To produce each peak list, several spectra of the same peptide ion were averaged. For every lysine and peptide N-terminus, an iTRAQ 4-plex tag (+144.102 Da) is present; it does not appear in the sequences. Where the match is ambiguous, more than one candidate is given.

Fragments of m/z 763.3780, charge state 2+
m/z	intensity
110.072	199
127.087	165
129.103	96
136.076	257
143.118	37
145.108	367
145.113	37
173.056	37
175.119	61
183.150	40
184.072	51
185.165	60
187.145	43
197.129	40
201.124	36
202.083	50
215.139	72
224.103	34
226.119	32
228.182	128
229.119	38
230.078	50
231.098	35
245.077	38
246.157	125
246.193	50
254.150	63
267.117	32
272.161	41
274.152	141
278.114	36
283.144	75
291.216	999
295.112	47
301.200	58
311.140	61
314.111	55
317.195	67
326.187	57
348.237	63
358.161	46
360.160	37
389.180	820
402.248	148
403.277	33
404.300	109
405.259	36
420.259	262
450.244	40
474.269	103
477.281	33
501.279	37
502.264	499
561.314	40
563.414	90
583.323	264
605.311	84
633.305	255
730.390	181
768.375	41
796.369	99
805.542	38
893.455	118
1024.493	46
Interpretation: EDLMYFYEK
Assignment confidence: firm
Modified residues: only the fixed ones; Cleavages seen: 8 of 8; Order not shown by the fragments: none
Fragment ions:
136.076  imm Y
145.108  whole tag
201.124  internal-DL-CO
229.119  internal-DL
246.157  a1
267.117  internal-MY-CO
274.152  b1
283.144  internal-YF-CO
291.216  y1
295.112  internal-MY
311.140  internal-YF
360.160  internal-DLM
389.180  b2
402.248  y2-H2O
420.259  y2
474.269  a3
502.264  b3
583.323  y3
605.311  a4
633.305  b4
730.390  y4
768.375  a5
796.369  b5
893.455  y5
1024.493  y6

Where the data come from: Source organism: Plasmodium falciparum. Fragmented by HCD.